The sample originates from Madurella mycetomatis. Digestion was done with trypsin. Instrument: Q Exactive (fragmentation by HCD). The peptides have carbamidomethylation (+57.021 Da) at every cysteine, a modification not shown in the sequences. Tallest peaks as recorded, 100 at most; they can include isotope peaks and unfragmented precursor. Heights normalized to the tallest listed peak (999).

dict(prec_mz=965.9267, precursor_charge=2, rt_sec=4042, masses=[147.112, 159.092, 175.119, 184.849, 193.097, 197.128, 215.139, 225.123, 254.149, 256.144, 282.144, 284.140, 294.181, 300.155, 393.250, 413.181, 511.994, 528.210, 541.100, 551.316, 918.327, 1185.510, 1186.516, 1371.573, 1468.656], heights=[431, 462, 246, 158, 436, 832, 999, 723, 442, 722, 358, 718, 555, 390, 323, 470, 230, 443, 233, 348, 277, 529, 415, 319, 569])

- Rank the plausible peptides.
  EIGYPWEDCTESAVFK
Estimated probability: 99%

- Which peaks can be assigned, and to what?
  a2 215.14, b2-H2O 225.12, int(PW-CO) 256.14, int(PW) 284.14, y12 1468.66, y2 294.18, y10 1185.51, int(PWE) 413.18, W immonium 159.09, int(PWED) 528.21, y1 147.11, y10 isotope 1186.52, b3 300.16, b3-H2O 282.14, y5 551.32, y3 393.25, y11 1371.57

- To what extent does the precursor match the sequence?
  Compared with the calculated m/z (965.9300), the error amounts to -3.4 ppm.